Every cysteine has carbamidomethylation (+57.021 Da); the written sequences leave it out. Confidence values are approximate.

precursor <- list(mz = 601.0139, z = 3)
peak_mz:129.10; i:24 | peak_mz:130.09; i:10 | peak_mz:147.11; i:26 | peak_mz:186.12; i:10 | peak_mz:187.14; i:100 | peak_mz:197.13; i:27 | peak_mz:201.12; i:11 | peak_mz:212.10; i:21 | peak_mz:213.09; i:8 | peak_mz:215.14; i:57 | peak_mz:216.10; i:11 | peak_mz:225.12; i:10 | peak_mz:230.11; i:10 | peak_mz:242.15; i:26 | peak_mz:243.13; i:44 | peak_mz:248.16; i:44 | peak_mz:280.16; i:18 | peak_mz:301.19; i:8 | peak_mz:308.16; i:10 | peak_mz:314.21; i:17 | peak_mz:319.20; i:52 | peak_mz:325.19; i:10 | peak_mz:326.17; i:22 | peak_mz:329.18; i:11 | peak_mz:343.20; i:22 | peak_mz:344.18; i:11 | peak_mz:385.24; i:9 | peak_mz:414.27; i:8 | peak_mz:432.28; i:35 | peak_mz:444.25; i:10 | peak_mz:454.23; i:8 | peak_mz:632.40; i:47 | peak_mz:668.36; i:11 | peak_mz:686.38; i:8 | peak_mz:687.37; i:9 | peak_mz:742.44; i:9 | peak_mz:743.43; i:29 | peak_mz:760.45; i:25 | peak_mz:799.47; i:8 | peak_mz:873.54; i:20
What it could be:
  TLQTLEIELQSLLATK | high
Modifications: none | Molecular formula: C80H141N19O27 | Precursor mass error: -2.5 ppm | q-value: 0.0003 | Order not fixed by the main ion series: T1-L2, L5-E6, I7-E8, S11-L12
Fragment assignments: 147.11 (y1); 248.16 (y2); 319.20 (y3); 432.28 (y4); 632.40 (y6); 760.45 (y7); 873.54 (y8); 215.14 (b2); 343.20 (b3); 444.25 (b4); 686.38 (b6); 129.10 (y1-H2O); 130.09 (y1-NH3); 301.19 (y3-H2O); 414.27 (y4-H2O); 742.44 (y7-H2O); 743.43 (y7-NH3); 197.13 (b2-H2O); 325.19 (b3-H2O); 326.17 (b3-NH3); 668.36 (b6-H2O); 187.14 (a2); 201.12 (int(SL)); 212.10 (int(QT-H2O)); 216.10 (int(QS)); 225.12 (int(LE-H2O)); 230.11 (int(QT)); 242.15 (int(LQ)); 243.13 (int(LE)); 314.21 (int(SLL)); 329.18 (int(LQS)); 344.18 (int(TLE)); 385.24 (int(SLLA))

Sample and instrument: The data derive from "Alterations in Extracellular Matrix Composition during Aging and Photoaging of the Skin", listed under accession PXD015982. The sample was prepared from Homo sapiens. Conditions of this sample: material: skin, forearm (sun-exposed). Protease for the digest: trypsin. Instrument = LTQ Orbitrap Velos.